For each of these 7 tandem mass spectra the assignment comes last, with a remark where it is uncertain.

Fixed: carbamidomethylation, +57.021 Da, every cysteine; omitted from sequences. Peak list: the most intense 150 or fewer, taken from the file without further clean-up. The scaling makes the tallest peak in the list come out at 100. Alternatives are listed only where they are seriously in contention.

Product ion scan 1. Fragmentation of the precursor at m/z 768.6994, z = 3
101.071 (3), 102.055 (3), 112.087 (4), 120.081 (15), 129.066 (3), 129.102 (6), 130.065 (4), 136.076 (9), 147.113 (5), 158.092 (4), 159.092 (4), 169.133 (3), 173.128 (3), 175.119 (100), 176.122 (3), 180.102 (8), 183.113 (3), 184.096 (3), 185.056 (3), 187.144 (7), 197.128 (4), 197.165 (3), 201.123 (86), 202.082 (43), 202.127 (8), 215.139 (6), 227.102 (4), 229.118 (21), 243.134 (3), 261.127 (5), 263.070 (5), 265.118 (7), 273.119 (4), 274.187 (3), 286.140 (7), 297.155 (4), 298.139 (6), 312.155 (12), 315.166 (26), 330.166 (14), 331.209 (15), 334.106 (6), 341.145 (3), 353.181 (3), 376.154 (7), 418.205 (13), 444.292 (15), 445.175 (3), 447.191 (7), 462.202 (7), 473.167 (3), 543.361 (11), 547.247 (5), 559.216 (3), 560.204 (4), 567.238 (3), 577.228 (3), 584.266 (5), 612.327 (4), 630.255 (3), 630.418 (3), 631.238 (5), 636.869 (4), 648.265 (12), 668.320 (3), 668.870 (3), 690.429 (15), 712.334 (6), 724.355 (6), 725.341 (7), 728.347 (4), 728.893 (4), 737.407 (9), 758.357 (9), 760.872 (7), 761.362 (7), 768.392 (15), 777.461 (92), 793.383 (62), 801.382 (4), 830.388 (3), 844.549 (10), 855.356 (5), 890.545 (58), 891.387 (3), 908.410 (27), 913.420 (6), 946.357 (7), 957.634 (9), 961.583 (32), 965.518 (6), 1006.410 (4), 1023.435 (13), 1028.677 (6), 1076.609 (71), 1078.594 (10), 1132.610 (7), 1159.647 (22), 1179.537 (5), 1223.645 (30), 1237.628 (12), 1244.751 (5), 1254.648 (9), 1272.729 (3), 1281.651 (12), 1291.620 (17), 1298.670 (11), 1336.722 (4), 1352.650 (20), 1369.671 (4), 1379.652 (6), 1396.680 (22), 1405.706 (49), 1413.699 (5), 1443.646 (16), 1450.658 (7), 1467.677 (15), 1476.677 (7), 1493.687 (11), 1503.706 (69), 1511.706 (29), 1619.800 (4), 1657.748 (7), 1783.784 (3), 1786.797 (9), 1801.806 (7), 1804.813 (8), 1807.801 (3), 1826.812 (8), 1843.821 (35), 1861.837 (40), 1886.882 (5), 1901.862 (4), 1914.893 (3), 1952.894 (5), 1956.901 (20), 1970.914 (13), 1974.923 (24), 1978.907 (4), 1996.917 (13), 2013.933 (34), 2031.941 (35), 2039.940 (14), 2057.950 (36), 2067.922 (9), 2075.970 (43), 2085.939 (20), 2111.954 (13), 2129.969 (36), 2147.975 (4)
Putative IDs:
#1 DITLGFVDLLRDDFVEQDR + a calcium ion in place of two protons (+37.947 Da) (site open), 0.90
Labelled peaks: {"101.071": "imm Q", "102.055": "imm E", "112.087": "imm R-NH3", "120.081": "imm F", "158.092": "y1-NH3", "175.119": "y1", "176.122": "y1 M+1", "187.144": "int IT-CO", "197.128": "int IT-H2O", "201.123": "a2", "202.127": "a2 M+1", "215.139": "int IT", "229.118": "b2", "273.119": "y2-NH3", "312.155": "b3-H2O", "330.166": "b3", "418.205": "y3", "547.247": "y4", "793.383": "y6", "891.387": "y7-NH3", "908.410": "y7", "1006.410": "y8-NH3", "1023.435": "y8", "1179.537": "y9", "1281.651": "b11", "1379.652": "b12-NH3", "1396.680": "b12", "1405.706": "y11", "1493.687": "b13-H2O", "1511.706": "b13", "1657.748": "y13", "1786.797": "y14-H2O", "1804.813": "y14", "1843.821": "y15-H2O", "1861.837": "y15", "1886.882": "b16", "1956.901": "y16-H2O", "1974.923": "y16", "1996.917": "b17-H2O", "2057.950": "y17-H2O", "2075.970": "y17", "2111.954": "b18-H2O", "2129.969": "b18"}

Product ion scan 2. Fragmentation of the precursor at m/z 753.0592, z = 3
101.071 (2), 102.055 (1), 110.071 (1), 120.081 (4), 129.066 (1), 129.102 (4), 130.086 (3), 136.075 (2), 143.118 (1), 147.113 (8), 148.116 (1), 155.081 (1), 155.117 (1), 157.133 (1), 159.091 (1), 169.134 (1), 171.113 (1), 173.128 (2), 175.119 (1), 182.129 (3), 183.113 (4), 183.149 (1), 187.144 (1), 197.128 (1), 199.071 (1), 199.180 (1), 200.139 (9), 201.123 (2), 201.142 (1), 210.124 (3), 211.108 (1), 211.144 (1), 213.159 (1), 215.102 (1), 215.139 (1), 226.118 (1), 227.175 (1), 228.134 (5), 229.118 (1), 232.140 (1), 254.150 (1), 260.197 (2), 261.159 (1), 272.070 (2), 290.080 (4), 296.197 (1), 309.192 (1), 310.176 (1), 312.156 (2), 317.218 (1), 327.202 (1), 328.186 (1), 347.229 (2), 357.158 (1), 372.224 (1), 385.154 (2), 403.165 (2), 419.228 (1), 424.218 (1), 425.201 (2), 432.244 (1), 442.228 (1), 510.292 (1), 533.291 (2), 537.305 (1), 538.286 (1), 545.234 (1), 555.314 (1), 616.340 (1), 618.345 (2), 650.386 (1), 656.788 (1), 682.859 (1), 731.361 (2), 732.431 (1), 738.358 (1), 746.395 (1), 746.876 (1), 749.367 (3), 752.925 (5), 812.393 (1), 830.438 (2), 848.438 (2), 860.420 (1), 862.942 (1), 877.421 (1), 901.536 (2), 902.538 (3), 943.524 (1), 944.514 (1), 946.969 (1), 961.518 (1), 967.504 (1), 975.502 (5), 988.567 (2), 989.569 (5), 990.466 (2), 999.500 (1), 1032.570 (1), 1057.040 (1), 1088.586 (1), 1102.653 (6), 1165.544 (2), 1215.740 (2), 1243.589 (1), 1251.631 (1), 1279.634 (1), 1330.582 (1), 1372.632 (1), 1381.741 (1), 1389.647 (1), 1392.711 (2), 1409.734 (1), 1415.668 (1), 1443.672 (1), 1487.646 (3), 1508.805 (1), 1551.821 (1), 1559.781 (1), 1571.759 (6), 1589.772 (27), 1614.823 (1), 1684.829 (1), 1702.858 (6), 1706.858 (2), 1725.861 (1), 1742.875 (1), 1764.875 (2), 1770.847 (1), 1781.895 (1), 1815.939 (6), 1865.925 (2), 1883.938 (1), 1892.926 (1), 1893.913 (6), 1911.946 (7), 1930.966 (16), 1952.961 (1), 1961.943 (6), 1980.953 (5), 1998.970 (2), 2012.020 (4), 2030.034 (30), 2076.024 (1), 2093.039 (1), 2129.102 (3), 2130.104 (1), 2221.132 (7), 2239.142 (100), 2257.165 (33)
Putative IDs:
#1 QVVDIIPPGPELLVSEGESIK + a calcium ion in place of two protons (+37.947 Da) (site open), 0.90
Labelled peaks: {"101.071": "a1", "102.055": "imm E", "129.102": "y1-H2O", "130.086": "y1-NH3", "147.113": "y1", "148.116": "y1 M+1", "155.081": "int PG", "173.128": "int SI-CO", "183.113": "int SI-H2O", "183.149": "int IP-CO", "199.180": "int II-CO", "200.139": "a2", "201.123": "int SI", "201.142": "a2 M+1", "210.124": "b2-H2O", "211.108": "b2-NH3", "211.144": "int IP", "213.159": "int LV", "215.102": "int VD", "227.175": "int II", "228.134": "b2", "229.118": "int DI", "260.197": "y2", "309.192": "b3-H2O", "310.176": "b3-NH3", "327.202": "b3", "328.186": "int VDI", "347.229": "y3", "424.218": "b4-H2O", "425.201": "b4-NH3", "442.228": "b4", "533.291": "y5", "537.305": "b5-H2O", "538.286": "b5-NH3", "555.314": "b5", "650.386": "b6-H2O", "731.361": "y7-H2O", "749.367": "y7", "848.438": "y8", "961.518": "y9", "1279.634": "b12-NH3", "1381.741": "a13", "1392.711": "b13-NH3", "1409.734": "b13", "1508.805": "b14", "1571.759": "y15-H2O", "1589.772": "y15", "1702.858": "y16", "1706.858": "b16-H2O", "1764.875": "b17-NH3", "1781.895": "b17", "1815.939": "y17", "1892.926": "b18-H2O", "1893.913": "b18-NH3", "1930.966": "y18", "1980.953": "b19-NH3", "2012.020": "y19-H2O", "2030.034": "y19", "2093.039": "b20-H2O", "2129.102": "y20", "2130.104": "y20 M+1", "2257.165": "parent"}

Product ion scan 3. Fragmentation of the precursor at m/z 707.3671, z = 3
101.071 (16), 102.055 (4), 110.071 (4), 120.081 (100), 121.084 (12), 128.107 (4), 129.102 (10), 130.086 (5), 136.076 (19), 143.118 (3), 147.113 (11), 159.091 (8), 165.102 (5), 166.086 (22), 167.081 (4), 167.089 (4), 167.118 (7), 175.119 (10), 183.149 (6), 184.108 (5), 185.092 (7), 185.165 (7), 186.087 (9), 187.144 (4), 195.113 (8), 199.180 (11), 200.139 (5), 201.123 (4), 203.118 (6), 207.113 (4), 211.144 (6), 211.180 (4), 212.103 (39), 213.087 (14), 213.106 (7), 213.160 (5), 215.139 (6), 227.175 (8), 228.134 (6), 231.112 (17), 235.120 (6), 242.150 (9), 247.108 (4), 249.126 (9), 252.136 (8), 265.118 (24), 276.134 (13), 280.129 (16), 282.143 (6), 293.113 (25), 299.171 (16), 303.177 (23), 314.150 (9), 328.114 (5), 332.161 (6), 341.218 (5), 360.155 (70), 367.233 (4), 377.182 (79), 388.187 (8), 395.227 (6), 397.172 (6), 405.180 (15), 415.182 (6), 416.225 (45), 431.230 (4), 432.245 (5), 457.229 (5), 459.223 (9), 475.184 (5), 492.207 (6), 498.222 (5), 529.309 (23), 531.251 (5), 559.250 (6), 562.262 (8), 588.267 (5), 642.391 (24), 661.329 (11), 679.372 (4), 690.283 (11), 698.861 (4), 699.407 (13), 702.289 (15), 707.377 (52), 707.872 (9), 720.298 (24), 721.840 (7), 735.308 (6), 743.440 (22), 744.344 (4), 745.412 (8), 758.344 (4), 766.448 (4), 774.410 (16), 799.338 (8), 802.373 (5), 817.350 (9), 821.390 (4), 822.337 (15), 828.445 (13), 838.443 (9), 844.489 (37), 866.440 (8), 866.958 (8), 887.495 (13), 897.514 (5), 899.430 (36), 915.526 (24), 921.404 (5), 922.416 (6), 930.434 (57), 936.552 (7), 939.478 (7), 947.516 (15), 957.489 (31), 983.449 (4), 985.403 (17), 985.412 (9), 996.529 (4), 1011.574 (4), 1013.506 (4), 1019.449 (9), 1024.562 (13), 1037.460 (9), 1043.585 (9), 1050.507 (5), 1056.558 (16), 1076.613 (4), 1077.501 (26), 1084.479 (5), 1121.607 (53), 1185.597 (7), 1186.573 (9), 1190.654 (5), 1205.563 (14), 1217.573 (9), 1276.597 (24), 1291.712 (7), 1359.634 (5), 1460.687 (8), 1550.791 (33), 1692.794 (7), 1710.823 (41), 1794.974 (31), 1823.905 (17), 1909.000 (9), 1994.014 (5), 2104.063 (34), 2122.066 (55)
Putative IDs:
#1 IQVLTPNIGVVYSGM[+15.9949]GPDSR picked at isotope +1, 0.50
Labelled peaks: {"101.071": "imm Q", "136.076": "imm Y", "175.119": "y1", "242.150": "b2", "341.218": "b3", "360.155": "y3-NH3", "531.251": "y5", "735.308": "y7", "758.344": "y8-CH4SO", "766.448": "b7", "822.337": "y8", "921.404": "y9-CH4SO", "936.552": "b9", "939.478": "y18²⁺", "985.403": "y9", "1084.479": "y10"}

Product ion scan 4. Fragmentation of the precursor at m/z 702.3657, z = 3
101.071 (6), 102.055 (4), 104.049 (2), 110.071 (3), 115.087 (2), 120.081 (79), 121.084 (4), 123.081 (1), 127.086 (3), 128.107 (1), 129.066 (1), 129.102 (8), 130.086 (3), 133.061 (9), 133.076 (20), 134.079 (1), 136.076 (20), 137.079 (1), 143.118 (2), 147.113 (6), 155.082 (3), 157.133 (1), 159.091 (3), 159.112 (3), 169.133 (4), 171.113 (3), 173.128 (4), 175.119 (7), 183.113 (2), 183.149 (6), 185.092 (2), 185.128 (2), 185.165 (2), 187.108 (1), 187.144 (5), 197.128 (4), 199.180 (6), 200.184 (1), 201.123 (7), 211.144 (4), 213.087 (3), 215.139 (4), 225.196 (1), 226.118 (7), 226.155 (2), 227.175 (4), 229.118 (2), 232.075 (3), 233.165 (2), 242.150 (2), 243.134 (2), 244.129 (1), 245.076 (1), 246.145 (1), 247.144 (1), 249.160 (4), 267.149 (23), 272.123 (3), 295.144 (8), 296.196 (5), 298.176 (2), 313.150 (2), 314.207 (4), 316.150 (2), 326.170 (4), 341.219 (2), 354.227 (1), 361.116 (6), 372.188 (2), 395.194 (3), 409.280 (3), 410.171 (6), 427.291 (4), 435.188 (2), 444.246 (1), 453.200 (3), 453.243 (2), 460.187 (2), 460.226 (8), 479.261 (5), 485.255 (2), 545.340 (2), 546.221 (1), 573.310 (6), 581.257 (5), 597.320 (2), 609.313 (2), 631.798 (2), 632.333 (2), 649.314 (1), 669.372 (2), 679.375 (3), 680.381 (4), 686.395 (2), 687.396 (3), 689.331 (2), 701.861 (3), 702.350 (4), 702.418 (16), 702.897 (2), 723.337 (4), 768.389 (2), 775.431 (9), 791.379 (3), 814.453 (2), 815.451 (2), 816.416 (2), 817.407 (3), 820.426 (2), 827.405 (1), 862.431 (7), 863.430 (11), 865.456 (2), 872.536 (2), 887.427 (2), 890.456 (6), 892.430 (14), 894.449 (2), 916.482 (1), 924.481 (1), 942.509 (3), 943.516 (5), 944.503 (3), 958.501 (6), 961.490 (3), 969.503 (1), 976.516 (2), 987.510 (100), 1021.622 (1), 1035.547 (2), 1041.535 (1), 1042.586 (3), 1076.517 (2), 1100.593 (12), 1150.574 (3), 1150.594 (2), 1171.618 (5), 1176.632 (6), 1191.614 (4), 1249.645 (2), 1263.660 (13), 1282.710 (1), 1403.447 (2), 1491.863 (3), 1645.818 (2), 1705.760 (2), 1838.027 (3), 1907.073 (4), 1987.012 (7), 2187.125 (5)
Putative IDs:
#1 TTQIPQFVLDAVEVETADK picked at isotope +1, 0.60
Labelled peaks: {"101.071": "imm Q", "102.055": "imm E", "120.081": "imm F", "121.084": "imm F M+1", "129.102": "y1-H2O", "130.086": "y1-NH3", "147.113": "y1", "185.092": "b2-H2O", "244.129": "y2-H2O", "313.150": "b3-H2O", "316.150": "y3-NH3", "444.246": "b4", "669.372": "b6", "791.379": "y7", "816.416": "b7", "890.456": "y8", "942.509": "y17-H2O²⁺", "961.490": "y9", "1076.517": "y10"}

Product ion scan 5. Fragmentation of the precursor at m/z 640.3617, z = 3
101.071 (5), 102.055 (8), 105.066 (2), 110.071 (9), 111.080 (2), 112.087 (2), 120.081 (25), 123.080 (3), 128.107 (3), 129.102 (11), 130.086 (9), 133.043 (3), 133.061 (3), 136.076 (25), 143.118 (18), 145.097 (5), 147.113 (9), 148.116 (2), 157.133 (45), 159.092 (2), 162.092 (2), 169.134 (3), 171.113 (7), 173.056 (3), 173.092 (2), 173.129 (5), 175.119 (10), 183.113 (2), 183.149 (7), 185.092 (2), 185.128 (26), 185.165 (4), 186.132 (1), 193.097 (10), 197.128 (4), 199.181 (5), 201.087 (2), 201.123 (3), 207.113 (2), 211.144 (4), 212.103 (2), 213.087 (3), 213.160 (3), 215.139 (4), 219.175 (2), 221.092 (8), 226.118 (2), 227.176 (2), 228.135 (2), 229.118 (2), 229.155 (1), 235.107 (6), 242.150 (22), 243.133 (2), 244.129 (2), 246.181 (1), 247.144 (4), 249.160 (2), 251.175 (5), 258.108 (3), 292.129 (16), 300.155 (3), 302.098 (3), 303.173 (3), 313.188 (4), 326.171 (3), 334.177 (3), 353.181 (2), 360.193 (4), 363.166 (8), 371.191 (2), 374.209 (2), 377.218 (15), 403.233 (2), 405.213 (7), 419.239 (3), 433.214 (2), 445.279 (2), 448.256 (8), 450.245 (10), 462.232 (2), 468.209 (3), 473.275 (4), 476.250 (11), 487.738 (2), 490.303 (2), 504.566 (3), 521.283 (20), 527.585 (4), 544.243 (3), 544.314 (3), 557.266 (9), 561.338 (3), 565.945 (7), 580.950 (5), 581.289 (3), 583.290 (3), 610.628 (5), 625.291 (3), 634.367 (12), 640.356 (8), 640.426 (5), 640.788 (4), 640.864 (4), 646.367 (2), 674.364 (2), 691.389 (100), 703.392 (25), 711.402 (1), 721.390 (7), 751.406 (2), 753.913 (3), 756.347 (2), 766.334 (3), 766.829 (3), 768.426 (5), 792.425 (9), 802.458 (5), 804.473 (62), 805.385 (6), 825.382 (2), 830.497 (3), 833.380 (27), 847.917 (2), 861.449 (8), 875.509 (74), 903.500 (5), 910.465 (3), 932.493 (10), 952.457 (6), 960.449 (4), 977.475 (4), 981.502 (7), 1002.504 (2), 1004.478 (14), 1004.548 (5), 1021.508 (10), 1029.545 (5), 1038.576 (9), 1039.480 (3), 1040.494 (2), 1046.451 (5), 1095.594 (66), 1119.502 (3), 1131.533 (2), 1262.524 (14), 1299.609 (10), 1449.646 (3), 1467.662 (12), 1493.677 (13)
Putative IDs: no reliable match

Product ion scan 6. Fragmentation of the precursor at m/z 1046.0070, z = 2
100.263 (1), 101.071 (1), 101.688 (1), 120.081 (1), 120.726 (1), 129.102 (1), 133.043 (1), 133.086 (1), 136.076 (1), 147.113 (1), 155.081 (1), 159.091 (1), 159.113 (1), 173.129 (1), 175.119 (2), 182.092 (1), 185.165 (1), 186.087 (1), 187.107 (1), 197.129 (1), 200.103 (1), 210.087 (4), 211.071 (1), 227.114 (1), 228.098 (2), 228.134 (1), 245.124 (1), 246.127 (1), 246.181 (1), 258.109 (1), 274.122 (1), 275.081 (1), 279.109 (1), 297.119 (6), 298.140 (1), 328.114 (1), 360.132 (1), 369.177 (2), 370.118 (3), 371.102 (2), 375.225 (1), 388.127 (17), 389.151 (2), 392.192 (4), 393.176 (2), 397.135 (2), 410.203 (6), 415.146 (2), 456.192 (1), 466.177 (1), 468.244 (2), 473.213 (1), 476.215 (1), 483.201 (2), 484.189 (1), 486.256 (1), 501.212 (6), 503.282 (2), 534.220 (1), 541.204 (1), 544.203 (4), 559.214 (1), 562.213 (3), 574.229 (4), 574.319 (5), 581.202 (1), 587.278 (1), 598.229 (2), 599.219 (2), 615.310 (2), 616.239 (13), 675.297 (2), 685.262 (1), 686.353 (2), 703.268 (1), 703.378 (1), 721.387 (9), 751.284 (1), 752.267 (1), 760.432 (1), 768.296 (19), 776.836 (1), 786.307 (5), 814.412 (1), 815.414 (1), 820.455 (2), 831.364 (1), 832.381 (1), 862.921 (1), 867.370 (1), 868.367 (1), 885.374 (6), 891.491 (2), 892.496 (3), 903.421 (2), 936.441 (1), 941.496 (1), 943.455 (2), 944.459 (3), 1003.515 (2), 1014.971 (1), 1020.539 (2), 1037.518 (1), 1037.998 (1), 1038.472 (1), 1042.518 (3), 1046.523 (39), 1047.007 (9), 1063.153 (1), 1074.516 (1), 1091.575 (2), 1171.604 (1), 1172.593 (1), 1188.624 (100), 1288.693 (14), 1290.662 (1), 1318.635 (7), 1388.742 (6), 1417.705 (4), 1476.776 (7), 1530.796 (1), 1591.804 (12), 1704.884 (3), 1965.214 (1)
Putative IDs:
#1 [+42.0106]-ANCIDSTVPAEAVFAQEVK, 0.80
Labelled peaks: {"101.071": "imm Q", "120.081": "imm F", "129.102": "y1-H2O", "133.043": "imm C(cam)", "147.113": "y1", "197.129": "int VP", "200.103": "a2", "210.087": "b2-H2O", "211.071": "b2-NH3", "228.098": "b2", "246.127": "int CI-CO", "246.181": "y2", "258.109": "int QE", "274.122": "int CI", "275.081": "int NC", "298.140": "int PAE", "360.132": "a3", "369.177": "int PAEA", "370.118": "b3-H2O", "371.102": "b3-NH3", "375.225": "y3", "388.127": "b3", "389.151": "int CID", "468.244": "int PAEAV", "476.215": "int FAQE", "483.201": "b4-H2O", "484.189": "b4-NH3", "486.256": "y4-NH3", "501.212": "b4", "503.282": "y4", "574.319": "y5", "598.229": "b5-H2O", "615.310": "int PAEAVF", "616.239": "b5", "685.262": "b6-H2O", "703.268": "b6", "703.378": "y6-H2O", "721.387": "y6", "786.307": "b7-H2O", "820.455": "y7", "885.374": "b8-H2O", "891.491": "y8", "1003.515": "y9-NH3", "1020.539": "y9", "1091.575": "y10", "1171.604": "y11-NH3", "1188.624": "y11", "1388.742": "y13"}

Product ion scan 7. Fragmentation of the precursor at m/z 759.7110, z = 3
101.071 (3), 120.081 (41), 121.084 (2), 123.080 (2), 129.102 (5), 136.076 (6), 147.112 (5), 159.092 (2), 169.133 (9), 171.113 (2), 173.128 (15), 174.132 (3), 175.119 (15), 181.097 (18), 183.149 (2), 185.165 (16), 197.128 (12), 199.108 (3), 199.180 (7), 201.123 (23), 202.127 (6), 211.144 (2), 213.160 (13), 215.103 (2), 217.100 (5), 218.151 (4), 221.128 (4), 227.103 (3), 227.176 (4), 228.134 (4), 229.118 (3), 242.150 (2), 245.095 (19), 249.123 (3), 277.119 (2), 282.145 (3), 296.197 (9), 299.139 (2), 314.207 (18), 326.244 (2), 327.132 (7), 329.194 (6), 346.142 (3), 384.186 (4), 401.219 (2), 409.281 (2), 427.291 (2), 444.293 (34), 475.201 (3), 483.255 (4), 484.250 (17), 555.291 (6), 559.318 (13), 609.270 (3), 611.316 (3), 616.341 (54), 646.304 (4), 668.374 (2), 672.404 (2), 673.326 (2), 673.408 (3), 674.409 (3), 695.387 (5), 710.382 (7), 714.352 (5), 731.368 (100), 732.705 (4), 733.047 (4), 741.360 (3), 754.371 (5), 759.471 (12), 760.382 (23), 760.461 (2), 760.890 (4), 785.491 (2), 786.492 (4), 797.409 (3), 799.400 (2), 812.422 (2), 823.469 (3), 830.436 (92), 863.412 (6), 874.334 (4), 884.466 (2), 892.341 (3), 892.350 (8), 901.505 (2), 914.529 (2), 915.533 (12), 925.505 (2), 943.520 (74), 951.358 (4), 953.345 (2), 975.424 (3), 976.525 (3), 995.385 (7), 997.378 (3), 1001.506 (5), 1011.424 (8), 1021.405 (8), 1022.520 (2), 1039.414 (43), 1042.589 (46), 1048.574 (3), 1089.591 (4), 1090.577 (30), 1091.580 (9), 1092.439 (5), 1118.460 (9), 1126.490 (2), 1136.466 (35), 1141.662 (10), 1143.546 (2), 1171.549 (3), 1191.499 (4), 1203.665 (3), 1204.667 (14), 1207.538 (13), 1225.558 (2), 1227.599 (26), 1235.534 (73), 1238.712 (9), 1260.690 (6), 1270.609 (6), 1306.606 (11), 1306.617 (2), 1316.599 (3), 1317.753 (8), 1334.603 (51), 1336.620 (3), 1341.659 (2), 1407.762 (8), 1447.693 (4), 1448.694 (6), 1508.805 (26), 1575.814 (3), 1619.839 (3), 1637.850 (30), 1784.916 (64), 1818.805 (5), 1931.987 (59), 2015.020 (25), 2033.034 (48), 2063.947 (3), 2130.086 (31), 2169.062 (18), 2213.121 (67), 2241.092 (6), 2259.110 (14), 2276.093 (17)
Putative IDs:
#1 M[+15.9949]PTFFETFPVVLVDGDGIVR, carrying a sodium ion in place of a proton (+21.982 Da) at an undetermined site, 0.85
#2 MP[+15.9949]TFFETFPVVLVDGDGIVR and a sodium ion in place of a proton (+21.982 Da), position not fixed by the fragments, 0.05
Positional isomers that this scan does not fully resolve.
Labelled peaks, assuming the first: {"120.081": "imm F", "121.084": "imm F M+1", "169.133": "int PV-CO", "171.113": "int GI", "175.119": "y1", "181.097": "b2-CH4SO", "185.165": "int VL-CO", "197.128": "int PV", "199.108": "int PT", "213.160": "int VL", "215.103": "int VD", "217.100": "a2", "221.128": "int TF-CO", "245.095": "b2", "249.123": "int TF", "282.145": "b3-CH4SO", "296.197": "int PVV", "346.142": "b3", "409.281": "int PVVL", "444.293": "y4", "475.201": "b4-H2O", "559.318": "y5", "616.341": "y6", "731.368": "y7", "812.422": "y8-H2O", "830.436": "y8", "874.334": "b7-H2O", "892.350": "b7", "925.505": "y9-H2O", "943.520": "y9", "975.424": "b8-CH4SO", "1011.424": "a8", "1021.405": "b8-H2O", "1039.414": "b8", "1042.589": "y10", "1118.460": "b9-H2O", "1136.466": "b9", "1141.662": "y11", "1171.549": "b10-CH4SO", "1207.538": "a10", "1235.534": "b10", "1238.712": "y12", "1270.609": "b11-CH4SO", "1306.617": "a11", "1316.599": "b11-H2O", "1334.603": "b11", "1447.693": "b12", "1448.694": "b12 M+1", "1619.839": "y15-H2O", "1637.850": "y15", "1784.916": "y16", "1931.987": "y17", "2015.020": "y18-H2O", "2033.034": "y18", "2130.086": "y19"}

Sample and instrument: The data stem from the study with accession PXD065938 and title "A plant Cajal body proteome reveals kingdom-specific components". The sample was sourced from Nicotiana benthamiana. Digest: trypsin. These are deconvoluted peaks, so an ion of higher charge, the precursor included, can appear at its 1+ m/z.